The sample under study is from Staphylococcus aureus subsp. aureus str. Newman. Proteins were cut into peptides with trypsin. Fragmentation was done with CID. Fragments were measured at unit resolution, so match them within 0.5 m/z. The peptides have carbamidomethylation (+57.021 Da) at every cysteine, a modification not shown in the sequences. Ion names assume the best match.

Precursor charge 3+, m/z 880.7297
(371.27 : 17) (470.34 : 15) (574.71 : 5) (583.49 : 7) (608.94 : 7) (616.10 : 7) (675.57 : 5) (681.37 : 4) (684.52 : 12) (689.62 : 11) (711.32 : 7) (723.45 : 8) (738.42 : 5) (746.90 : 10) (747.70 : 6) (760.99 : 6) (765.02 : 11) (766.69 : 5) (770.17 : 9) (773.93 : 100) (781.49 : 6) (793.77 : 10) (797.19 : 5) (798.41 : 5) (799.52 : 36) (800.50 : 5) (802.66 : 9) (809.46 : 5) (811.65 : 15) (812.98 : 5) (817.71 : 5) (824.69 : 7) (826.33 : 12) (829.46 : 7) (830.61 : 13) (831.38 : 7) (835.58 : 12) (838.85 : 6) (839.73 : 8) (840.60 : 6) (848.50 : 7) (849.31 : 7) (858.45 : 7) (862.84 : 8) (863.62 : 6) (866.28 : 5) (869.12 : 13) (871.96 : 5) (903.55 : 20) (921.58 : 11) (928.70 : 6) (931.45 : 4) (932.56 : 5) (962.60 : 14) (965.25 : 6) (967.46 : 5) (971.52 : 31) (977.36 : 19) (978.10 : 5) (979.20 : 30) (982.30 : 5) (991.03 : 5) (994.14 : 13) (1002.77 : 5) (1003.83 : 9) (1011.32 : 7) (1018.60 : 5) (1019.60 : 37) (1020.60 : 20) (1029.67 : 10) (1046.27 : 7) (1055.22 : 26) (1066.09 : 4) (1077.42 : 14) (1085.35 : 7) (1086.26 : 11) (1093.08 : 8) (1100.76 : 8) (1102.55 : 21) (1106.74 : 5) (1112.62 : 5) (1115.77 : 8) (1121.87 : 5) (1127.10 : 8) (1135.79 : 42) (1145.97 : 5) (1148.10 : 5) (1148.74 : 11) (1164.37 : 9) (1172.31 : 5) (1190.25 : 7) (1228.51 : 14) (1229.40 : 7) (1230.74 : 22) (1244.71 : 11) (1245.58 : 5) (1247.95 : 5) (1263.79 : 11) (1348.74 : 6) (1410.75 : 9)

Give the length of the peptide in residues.
The peptide has 22 residues.

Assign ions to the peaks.
y3 371.27
y4 470.34
y5 583.49
y6 684.52
y7 799.52
y8 962.60
y9 1019.60
y10 1148.74
y12 1410.75
y13++ 770.17
y14++ 835.58
b6 711.32
b7 858.45
b8 971.52
b9 1102.55
b10 1230.74
b11++ 689.62
b12++ 746.90
b13++ 811.65
b15++ 921.58
b16++ 979.20
b17++ 1029.67
b18++ 1086.26
b19++ 1135.79
b20++ 1164.37
b13-H2O++ 802.66
y20++ or b21++ 1228.51
y7 iso1 800.50
y9 iso1 1020.60

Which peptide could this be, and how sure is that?
LANCHDFIMQFDEGYDTLVGER[Label:13C(6)15N(4)] - confident

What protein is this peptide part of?
ABC transporter ATP-binding protein (NWMN_0613, A0A0H3KEV4), residues 448 to 469.